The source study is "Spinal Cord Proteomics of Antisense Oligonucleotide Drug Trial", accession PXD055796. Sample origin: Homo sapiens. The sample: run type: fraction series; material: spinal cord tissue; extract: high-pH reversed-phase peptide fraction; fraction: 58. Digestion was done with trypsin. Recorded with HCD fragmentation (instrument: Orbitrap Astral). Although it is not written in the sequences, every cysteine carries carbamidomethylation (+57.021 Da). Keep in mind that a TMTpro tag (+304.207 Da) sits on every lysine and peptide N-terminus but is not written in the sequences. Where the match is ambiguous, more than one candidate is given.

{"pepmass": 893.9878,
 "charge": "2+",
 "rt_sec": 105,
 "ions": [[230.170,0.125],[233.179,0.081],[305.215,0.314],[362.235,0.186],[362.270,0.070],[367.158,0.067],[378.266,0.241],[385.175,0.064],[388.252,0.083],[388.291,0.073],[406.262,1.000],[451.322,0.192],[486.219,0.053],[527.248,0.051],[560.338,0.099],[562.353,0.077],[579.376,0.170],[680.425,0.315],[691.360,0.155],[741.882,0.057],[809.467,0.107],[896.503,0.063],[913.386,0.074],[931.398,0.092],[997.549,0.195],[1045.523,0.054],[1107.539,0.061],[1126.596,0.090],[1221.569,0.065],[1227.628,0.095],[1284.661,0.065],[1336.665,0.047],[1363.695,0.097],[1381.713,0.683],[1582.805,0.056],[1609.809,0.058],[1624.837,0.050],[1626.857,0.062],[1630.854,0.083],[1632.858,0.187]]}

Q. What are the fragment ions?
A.
ion	m/z
y1	451.322
y2	579.376
y3	680.425
y4	809.467
y5	896.503
y6	997.549
y7	1126.596
y8	1227.628
y9	1284.661
y10	1381.713
y10^2+	691.360
b1	406.262
b3	560.338
b8	1107.539
b10	1336.665
y2-NH3	562.353
y10-H2O	1363.695
a1	378.266
int PGTE	385.175
int PGTET	486.219
tag ion	305.215

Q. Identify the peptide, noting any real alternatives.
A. TPGTETSETQK, firm, 99%

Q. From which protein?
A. Ankyrin-2 (ANK2, Q01484), residues 3776 to 3786.

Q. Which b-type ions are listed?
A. b1, b3, b8 and b10.

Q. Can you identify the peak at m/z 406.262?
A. m/z 406.262 is labelled b1, which refers to the first residue (T), charge 1+.